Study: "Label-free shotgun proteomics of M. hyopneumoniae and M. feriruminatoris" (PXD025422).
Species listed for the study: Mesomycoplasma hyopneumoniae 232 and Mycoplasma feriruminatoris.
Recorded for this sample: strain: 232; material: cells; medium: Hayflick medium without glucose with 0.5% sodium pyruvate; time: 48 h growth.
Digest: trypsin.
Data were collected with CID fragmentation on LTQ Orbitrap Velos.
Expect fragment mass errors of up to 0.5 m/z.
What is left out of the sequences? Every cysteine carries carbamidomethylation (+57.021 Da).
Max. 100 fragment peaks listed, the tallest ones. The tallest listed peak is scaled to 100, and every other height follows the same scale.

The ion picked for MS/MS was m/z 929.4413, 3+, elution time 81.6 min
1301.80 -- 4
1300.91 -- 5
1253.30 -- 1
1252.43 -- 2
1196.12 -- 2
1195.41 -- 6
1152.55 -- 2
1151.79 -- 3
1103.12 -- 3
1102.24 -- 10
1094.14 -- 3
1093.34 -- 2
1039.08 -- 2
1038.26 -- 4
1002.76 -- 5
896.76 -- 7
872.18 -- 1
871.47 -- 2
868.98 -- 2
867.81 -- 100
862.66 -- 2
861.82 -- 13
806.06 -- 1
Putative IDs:
1) VSPNSVQAYVMGEHGDSSFVAYSNIK	very likely
Formula: C122H184N32O41S
Calculated monoisotopic mass: 2785.3017 Da
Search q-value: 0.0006
Protein's organism: Mesomycoplasma hyopneumoniae
Neutral mass: 2785.302 Da
Order not fixed by the main ion series: Q7-A8, Y9-K26
Peak identities: 1002.76 (y18++), 1102.24 (y20++), 1151.79 (y21++), 1195.41 (y22++), 1252.43 (y23++), 1300.91 (y24++), 867.81 (y24+++), 896.76 (y25+++), 861.82 (y24-H2O+++ or y24-NH3+++)